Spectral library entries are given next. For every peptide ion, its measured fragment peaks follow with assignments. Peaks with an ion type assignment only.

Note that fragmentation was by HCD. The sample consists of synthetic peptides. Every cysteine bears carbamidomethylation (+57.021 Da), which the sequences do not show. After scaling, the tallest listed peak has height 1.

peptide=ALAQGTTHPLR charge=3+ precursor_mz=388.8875
- 157.134 (0.525) a2
- 175.119 (0.033) y1
- 185.128 (0.266) b2
- 200.103 (0.101) internal AQ
- 256.166 (0.024) b3
- 327.516 (0.032) y9+++
- 365.208 (0.058) y10+++
- 382.214 (0.032) y7-H2O++
- 383.209 (0.025) parent-NH3+++
- 385.256 (0.127) y3
- 391.219 (0.209) y7++
- 446.245 (0.105) y8-H2O++
- 446.737 (0.245) y8-NH3++
- 455.249 (0.122) y8++
- 481.763 (0.071) y9-H2O++
- 490.767 (1.000) y9++
- 522.312 (0.046) y4
- 623.362 (0.051) y5
- 781.433 (0.179) y7
ID confidence: 99%